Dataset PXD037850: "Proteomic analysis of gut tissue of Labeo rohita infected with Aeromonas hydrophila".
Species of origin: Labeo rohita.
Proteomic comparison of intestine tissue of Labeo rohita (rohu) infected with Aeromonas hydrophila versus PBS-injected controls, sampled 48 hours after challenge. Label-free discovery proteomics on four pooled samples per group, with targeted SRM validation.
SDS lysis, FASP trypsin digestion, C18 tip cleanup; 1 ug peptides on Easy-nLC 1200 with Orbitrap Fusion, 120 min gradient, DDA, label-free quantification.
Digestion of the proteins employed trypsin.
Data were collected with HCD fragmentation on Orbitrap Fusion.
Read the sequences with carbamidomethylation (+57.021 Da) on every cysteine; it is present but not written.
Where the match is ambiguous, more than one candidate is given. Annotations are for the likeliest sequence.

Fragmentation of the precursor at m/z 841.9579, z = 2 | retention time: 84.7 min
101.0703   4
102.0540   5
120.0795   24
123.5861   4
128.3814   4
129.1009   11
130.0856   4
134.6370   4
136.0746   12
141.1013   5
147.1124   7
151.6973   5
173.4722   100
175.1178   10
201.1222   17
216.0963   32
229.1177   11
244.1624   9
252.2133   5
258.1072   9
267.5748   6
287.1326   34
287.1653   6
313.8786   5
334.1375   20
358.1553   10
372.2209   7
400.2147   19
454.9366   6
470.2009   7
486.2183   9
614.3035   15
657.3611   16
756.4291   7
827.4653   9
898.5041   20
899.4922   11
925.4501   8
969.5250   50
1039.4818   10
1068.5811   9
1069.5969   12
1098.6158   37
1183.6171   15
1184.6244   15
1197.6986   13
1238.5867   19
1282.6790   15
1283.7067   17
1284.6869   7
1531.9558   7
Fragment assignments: 101.0703 [imm. Q], 102.0540 [imm. E], 175.1178 [y1], 201.1222 [a2], 229.1177 [b2], 358.1553 [b3], 486.2183 [b4], 657.3611 [y6], 756.4291 [y7], 827.4653 [y8], 898.5041 [y9], 1098.6158 [y11], 1197.6986 [y12]
Candidates: {"DIEQVSLAAVGQSLPR": "99%"}
Modifications: none
Molecular formula: C72H123N21O25
Theoretical neutral mass: 1681.8999 Da
Mass error: +0.8 ppm
Measured neutral mass: 1681.901 Da